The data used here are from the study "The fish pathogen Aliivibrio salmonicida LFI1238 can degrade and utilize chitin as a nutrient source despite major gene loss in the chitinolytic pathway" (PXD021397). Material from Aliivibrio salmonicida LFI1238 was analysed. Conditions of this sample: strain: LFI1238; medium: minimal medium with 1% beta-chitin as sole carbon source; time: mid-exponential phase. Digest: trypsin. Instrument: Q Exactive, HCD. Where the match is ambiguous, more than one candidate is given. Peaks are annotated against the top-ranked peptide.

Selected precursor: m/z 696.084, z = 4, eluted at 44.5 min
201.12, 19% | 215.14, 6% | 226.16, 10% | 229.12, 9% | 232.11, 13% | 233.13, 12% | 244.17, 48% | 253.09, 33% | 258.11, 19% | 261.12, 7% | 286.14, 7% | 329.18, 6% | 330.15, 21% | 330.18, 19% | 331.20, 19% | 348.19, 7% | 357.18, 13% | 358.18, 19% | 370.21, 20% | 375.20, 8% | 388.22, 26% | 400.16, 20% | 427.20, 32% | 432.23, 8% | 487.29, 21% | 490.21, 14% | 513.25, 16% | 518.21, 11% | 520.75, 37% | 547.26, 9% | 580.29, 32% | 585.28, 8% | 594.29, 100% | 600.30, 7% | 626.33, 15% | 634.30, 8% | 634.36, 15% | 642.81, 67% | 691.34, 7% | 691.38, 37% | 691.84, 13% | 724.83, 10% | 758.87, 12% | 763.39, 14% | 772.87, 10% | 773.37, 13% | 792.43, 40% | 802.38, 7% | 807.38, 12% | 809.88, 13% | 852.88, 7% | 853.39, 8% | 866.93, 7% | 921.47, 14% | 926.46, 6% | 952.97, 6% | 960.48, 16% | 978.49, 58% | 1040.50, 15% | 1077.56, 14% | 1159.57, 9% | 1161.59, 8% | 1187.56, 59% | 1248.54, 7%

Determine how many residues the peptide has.
It has 24 residues.

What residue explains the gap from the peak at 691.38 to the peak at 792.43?
A gap of 101.05 fits threonine (T), residue mass 101.05.

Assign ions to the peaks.
244.17 -> y2, 331.20 -> y3, 388.22 -> y4, 487.29 -> y5, 634.36 -> y6, 691.38 -> y7, 792.43 -> y8, 921.47 -> y9, 978.49 -> y10, 1077.56 -> y11, 253.09 -> b2, 400.16 -> b3, 513.25 -> b4, 626.33 -> b5, 763.39 -> b6, 926.46 -> b7, 1040.50 -> b8, 520.75 -> b8²⁺, 1187.56 -> b9, 594.29 -> b9²⁺, 642.81 -> b10²⁺, 691.34 -> b11²⁺, 772.87 -> b12²⁺, 852.88 -> b13²⁺, 226.16 -> y2-H2O, 370.21 -> y4-H2O, 960.48 -> y10-H2O, 585.28 -> b9-H2O²⁺, 634.30 -> b10-NH3²⁺, 1159.57 -> a9, 233.13 -> internal PY-CO, 261.12 -> internal PY, 286.14 -> internal VGE, 358.18 -> internal PPY, 518.21 -> internal PPYC(cam), 773.37 -> b12²⁺ iso1, 853.39 -> b13²⁺ iso1

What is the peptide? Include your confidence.
DHFLLHYNFPPYC(cam)VGETGFVGSPK [confident]

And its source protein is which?
Polyribonucleotide nucleotidyltransferase (pnp, B6ENE6), residues 375 to 398.

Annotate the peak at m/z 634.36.
The peak at m/z 634.36 is the ion y6, which here means the last 6 residues (FVGSPK), charge 1+.

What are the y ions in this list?
y2, y3, y4, y5, y6, y7, y8, y9, y10 and y11.

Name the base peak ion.
Peak m/z 594.29 -> b9²⁺: the first 9 residues (DHFLLHYNF), charge 2+.